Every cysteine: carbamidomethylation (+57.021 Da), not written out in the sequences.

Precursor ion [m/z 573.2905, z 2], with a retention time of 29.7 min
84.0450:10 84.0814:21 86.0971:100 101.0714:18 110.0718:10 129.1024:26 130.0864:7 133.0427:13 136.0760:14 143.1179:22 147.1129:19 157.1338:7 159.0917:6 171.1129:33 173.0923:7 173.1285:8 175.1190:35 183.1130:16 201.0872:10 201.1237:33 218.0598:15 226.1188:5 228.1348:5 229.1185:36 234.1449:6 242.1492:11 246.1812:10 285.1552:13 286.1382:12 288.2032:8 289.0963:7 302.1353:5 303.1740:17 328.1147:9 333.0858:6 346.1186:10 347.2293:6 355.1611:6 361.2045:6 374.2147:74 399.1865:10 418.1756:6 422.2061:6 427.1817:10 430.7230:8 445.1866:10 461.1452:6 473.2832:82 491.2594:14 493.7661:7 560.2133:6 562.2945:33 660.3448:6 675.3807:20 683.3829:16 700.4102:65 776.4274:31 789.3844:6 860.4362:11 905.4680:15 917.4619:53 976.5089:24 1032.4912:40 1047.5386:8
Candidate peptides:
1. LDGCQVVAQR: 0.99
Calculated monoisotopic mass: 1144.5659 Da
Mass error: +0.5 ppm
Explained intensity: 59%
Cleavages seen: 8 of 9
Observed mass: 1144.566 Da
Order taken from the database: Q5-V6
Identified fragments: imm Q-NH3 84.0450, imm L/I 86.0971, imm Q 101.0714, imm C(cam) 133.0427, y1 175.1190, a2 201.1237, GC internal 218.0598, QV internal 228.1348, b2 229.1185, b3 286.1382, CQ internal 289.0963, y2 303.1740, DGC internal 333.0858, GCQ internal 346.1186, y3 374.2147, y7-NH3++ 422.2061, y7++ 430.7230, GCQV internal 445.1866, DGCQ internal 461.1452, y4 473.2832, y6-NH3 683.3829, y6 700.4102, y7 860.4362, y8 917.4619, y9 1032.4912
Probably co-isolated: VAAETLATTNR (2+, m/z 573.81): b2 171.1129, b3 242.1492, y4 491.2594, y5 562.2945, y6 675.3807, y7 776.4274, y8 905.4680, y9 976.5089, y10 1047.5386

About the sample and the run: The sample is from Methylocystis hydrogenophila. The sample: strain: SC2; material: cells. The digesting enzyme was trypsin. For these measurements the instrument was Q Exactive.